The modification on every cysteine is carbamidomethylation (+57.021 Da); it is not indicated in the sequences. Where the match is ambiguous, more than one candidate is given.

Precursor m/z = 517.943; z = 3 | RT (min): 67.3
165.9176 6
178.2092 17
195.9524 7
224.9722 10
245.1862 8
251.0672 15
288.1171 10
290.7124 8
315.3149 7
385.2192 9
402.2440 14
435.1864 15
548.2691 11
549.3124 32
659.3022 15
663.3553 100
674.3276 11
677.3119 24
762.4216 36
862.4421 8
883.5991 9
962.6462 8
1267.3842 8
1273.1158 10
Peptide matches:
* TGEFLEIVNFNLR | almost certain
Calculated monoisotopic mass: 1550.8093 Da
Intensity explained: 67%
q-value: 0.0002
Species: Mycolicibacterium smegmatis
Stretches of unproven order: T1-E3, N11-R13
Labelled peaks:
m/z 288.1171: b3
m/z 385.2192: y3-NH3
m/z 402.2440: y3
m/z 435.1864: b4
m/z 548.2691: b5
m/z 549.3124: y4
m/z 659.3022: b6-H2O
m/z 663.3553: y5
m/z 677.3119: b6
m/z 762.4216: y6

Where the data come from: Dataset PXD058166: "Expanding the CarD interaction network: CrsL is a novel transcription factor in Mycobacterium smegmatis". Sample origin: Mycolicibacterium smegmatis. FLAG pull-downs were used to find interaction partners of the essential transcription factor CarD and of ApeB in Mycobacterium smegmatis. Eluates from CarD-FLAG, ApeB-FLAG and untagged wild-type strains were analysed at exponential and stationary growth phase, one run each. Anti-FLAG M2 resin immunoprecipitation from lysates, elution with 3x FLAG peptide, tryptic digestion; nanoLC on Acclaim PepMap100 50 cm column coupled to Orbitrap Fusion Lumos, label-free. Conditions of this sample: material: cells; genotype: CarD-FLAG; treatment: anhydrotetracycline induction; dose: 1 ng/mL anhydrotetracycline; time: exponential phase (6 h); medium: Middlebrook 7H9 with 0.2% glycerol and 0.05% Tween 80; extract: anti-FLAG immunoprecipitation eluate. Peptides were generated by digestion with trypsin. Instrument used: Orbitrap Fusion Lumos. Fragmentation used: HCD.